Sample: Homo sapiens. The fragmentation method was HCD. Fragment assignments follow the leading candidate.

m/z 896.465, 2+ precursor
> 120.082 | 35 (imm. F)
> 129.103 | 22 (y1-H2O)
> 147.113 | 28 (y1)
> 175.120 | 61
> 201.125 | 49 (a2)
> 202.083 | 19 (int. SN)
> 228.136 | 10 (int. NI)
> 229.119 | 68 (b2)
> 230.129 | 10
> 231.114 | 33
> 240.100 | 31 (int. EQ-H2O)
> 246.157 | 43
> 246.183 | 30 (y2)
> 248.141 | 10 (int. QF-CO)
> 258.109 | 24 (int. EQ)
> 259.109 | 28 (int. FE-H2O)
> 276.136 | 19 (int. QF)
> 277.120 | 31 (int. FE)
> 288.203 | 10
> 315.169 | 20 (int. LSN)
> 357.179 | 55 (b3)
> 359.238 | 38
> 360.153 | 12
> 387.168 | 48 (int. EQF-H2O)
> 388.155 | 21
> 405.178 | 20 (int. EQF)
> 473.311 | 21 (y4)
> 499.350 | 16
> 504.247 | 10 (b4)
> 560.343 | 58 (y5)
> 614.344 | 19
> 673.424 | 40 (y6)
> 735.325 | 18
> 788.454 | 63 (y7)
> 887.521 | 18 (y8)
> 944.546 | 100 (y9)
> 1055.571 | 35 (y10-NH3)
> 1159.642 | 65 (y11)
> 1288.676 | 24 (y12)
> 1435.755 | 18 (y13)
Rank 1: VEQFESQGVDLSNIVK - 99%
Modifications: none | Molecular formula: C78H126N20O28 | Calculated mass: 1790.9050 Da | Share of listed intensity explained: 78% | Cleavages seen: 12 of 15 | Species: Homo sapiens | Residues the ladder does not order: V1-E2, S6-Q7, N13-I14